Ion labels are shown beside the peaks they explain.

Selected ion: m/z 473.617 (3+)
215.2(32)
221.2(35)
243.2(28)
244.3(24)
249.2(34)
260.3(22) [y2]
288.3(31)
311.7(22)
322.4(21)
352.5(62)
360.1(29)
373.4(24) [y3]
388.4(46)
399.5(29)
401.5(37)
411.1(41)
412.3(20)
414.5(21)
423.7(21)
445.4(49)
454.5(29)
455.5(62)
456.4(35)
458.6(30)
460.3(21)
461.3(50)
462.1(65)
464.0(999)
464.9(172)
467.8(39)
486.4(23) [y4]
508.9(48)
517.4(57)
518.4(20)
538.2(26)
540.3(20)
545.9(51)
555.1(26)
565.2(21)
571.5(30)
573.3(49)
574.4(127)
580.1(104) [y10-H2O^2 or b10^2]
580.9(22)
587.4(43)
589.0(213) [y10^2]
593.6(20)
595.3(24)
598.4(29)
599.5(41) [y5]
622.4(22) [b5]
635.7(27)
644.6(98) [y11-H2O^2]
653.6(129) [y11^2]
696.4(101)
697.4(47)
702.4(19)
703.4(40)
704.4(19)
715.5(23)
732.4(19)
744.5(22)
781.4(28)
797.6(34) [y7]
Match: IENHQPTLILIK (prob. 99%)
PTMs: none | Chemical formula: C65H111N17O18 | Calculated monoisotopic mass: 1417.8293 Da | Backbone bonds with an ion: 7 of 11 | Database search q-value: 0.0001 | Stretches of unproven order: N3-Q5, P6-T7, I11-K12

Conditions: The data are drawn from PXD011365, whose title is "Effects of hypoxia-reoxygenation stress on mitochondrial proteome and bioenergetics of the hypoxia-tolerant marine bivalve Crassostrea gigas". This sample is of Magallana gigas origin. Recorded for this sample: material: gill mitochondria; extract: phosphoprotein-enriched mitochondrial proteins. Enzyme used for proteolysis: trypsin. MS/MS fragmentation: CID. MS2 resolution: low (0.5 m/z tolerance).